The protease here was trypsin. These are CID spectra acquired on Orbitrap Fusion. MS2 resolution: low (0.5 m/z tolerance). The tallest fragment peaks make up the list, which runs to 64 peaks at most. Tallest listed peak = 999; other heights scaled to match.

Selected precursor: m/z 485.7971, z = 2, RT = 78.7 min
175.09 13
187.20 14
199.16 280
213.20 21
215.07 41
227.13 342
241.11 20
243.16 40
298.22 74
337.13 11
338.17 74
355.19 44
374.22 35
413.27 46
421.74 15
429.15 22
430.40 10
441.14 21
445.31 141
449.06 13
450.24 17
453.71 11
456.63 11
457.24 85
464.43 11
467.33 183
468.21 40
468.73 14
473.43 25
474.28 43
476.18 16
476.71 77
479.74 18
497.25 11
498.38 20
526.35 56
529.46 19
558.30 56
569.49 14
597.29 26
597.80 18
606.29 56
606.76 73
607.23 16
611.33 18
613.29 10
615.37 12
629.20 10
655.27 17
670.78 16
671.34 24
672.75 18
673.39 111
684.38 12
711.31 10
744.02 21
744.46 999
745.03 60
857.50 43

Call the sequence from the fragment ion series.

The precursor ion (m/z 485.7971, charge 2+) has a neutral mass of 969.580 Da.

Here is the y series, read from the C-terminus and starting from water plus a proton (19.018):
y? 374.22: +355.20 = an unread stretch
y? 445.31: +71.09 = A
y? 558.30: +112.99 = L/I
y? 673.39: +115.09 = D
y? 744.46: +71.07 = A
y? 857.50: +113.04 = L/I
From the final y ion to the full peptide (MH+): 113.09 = L/I

b ions: N-terminus first, starting mass one proton (1.007):
b2 227.13: +226.12 = a gap that may be E + P, or L/I + L/I (this step gives no order)
b3 298.22: +71.09 = A
b4 413.27: +115.05 = D
b5 526.35: +113.08 = L/I
b6 597.29: +70.94 = A
Final b -> MH+ less water: 355.29 = an unread stretch

From these steps alone: LLADLA[355.20 Da]. I and L are not distinguished.

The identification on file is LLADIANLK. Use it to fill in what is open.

The gap of 355.20 is NLK, calculated 355.222.
Whole peptide: calculated 969.586 Da, measured 969.580.

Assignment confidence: confident
Peak identities:
199.16,a(2)
227.13,b(2)
243.16,y(2)-NH3
298.22,b(3)
374.22,y(3)
413.27,b(4)
445.31,y(4)
526.35,b(5)
558.30,y(5)
597.29,b(6)
673.39,y(6)
744.46,y(7)
857.50,y(8)